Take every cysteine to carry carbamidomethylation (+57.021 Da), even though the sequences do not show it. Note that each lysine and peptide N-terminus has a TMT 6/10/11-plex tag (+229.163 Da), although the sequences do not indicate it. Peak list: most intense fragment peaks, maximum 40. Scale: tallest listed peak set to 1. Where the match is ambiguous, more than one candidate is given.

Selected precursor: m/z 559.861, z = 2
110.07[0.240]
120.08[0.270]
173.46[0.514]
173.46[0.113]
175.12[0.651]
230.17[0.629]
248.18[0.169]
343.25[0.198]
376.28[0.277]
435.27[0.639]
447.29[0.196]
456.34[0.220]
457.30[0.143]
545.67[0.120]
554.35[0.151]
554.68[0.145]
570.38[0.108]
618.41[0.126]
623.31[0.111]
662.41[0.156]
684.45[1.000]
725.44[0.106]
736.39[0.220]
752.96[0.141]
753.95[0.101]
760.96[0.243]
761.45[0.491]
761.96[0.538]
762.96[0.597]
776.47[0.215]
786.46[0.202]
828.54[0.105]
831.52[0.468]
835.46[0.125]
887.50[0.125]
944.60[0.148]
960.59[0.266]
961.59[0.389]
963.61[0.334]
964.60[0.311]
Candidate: LLLDLFR
Certainty: leaning, 80%
What each peak is:
120.08  Imm-F
175.12  y1+
230.17  tag ion
343.25  b1+
435.27  y3+
456.34  b2+
684.45  b4+
776.47  y6+
944.60  b6+

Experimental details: Source species: Homo sapiens. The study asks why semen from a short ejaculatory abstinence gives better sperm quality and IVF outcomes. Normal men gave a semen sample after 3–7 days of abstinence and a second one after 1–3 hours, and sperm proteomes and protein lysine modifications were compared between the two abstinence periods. Experimental condition: material: sperm from semen; clinical group: normal. Cleavage enzyme: trypsin. Measured on Orbitrap Fusion (HCD).